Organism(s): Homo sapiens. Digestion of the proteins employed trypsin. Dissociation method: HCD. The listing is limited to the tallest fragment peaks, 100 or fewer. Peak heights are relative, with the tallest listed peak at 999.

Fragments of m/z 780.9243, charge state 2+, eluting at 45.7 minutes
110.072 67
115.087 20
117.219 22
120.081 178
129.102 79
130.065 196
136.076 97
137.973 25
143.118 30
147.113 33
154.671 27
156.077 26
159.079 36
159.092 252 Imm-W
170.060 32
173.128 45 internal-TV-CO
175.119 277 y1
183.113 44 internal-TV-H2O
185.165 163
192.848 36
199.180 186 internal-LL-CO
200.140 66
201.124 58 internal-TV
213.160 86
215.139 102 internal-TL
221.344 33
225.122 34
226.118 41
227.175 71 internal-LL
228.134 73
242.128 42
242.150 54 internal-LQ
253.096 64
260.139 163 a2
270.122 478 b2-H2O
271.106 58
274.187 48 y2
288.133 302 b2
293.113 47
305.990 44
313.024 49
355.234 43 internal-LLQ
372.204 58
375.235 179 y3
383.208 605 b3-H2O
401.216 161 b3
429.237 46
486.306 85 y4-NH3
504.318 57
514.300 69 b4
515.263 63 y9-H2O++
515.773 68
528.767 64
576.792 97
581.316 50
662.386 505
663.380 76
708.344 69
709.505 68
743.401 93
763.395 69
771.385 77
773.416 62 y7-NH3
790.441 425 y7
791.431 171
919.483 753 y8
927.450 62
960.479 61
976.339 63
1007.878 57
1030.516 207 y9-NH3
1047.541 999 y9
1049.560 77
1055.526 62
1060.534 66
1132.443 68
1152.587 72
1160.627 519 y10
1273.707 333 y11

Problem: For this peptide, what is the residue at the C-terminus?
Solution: R = arginine.

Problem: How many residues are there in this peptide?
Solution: The peptide is 13 residues long.

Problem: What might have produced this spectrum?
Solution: WTLLQEQ[+0.9840]GTKTVR [99%]